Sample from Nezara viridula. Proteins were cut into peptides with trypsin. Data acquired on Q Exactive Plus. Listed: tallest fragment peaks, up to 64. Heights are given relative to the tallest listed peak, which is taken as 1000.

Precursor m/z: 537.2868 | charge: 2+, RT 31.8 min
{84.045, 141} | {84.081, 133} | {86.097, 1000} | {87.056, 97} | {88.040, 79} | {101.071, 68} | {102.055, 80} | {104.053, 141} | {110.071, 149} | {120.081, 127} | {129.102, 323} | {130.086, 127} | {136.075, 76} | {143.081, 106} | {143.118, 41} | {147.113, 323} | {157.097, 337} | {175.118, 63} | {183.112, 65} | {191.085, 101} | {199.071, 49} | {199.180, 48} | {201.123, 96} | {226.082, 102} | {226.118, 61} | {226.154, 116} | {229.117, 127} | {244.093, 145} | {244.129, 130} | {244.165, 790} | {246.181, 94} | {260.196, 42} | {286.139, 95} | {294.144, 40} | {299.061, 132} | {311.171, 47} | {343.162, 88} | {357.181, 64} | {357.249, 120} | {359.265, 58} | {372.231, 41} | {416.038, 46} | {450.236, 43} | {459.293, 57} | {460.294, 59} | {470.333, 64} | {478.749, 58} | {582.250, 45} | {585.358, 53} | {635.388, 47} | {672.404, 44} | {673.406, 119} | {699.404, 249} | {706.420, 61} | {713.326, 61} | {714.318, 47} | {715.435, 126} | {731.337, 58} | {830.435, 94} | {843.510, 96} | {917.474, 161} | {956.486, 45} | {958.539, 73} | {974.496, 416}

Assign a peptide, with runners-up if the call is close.
VGSMNDLLPK
Reliability: confident, 99%

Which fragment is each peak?
imm(K-17) 84.081
imm(L/I) 86.097
imm(N) 87.056
imm(D) 88.040
imm(M) 104.053
a2 129.102
y1-17 130.086
y1 147.113
b2 157.097
int. DL-28 201.123
b3-18 226.118
y2-18 226.154
int. DL 229.117
b3 244.129
y2 244.165
int. NDL 343.162
y3 357.249
y8-18(2+) 450.236
y4 470.333
y9-18(2+) 478.749
y5 585.358
y6 699.404
y7 830.435
y8 917.474
y9-18 956.486
y9 974.496

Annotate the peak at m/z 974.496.
The peak at m/z 974.496 is assigned to y9, which represents the last 9 residues (GSMNDLLPK), charge 1+.

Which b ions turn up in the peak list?
b2 and b3.

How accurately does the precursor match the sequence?
The mass error is +0.3 ppm, as the calculated m/z is 537.2866.

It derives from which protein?
Eukaryotic translation initiation factor 3 subunit K (NEZAVI_LOCUS6235, A0A9P0MIB3), residues 118 to 127.